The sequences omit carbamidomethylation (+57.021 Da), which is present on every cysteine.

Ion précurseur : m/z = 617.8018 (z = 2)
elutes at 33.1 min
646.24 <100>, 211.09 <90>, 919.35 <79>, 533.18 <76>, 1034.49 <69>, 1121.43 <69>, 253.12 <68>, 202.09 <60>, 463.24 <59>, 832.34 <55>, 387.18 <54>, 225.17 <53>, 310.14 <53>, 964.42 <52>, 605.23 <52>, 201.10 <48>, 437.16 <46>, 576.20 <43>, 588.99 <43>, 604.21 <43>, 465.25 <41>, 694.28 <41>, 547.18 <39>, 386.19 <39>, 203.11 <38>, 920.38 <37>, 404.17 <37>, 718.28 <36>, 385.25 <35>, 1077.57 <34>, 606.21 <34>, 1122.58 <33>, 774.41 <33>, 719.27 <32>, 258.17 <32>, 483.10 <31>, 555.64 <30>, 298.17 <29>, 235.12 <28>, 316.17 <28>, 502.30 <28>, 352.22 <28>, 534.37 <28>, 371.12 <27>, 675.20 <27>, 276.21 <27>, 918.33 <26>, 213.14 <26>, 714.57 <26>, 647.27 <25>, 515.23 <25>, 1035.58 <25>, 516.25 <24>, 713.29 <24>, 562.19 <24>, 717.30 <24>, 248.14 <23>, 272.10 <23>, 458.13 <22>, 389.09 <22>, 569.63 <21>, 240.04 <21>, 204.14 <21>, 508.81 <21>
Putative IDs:
1. LSDSWIEQEK, probability 99%
Chemical formula: C54H83N13O20
Precursor mass error: +1.1 ppm
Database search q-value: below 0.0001
From protein: Uncharacterized protein YqgT (yqgT, P54497)
Protein's organism: Bacillus subtilis
Neutral mass: 1233.589 Da
Residues the ladder does not order: E9-K10
Labelled peaks: 276.21 y2, 404.17 y3, 533.18 y4, 646.24 y5, 832.34 y6, 919.35 y7, 1034.49 y8, 1121.43 y9, 201.10 b2, 316.17 b3, 515.23 y4-H2O, 508.81 y8-H2O²⁺, 298.17 b3-H2O, 534.37 y4 isotope, 647.27 y5 isotope, 920.38 y7 isotope, 1035.58 y8 isotope, 1122.58 y9 isotope

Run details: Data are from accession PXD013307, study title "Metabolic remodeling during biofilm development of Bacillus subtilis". Species sampled: Bacillus subtilis subsp. subtilis NCIB 3610 = ATCC 6051 = DSM 10. Conditions of this sample: strain: NCIB 3610; material: pellicle biofilm cells; time: 28 h. Proteins were proteolysed with trypsin. The method of fragmentation was HCD. Fragment tolerance: 0.5 m/z.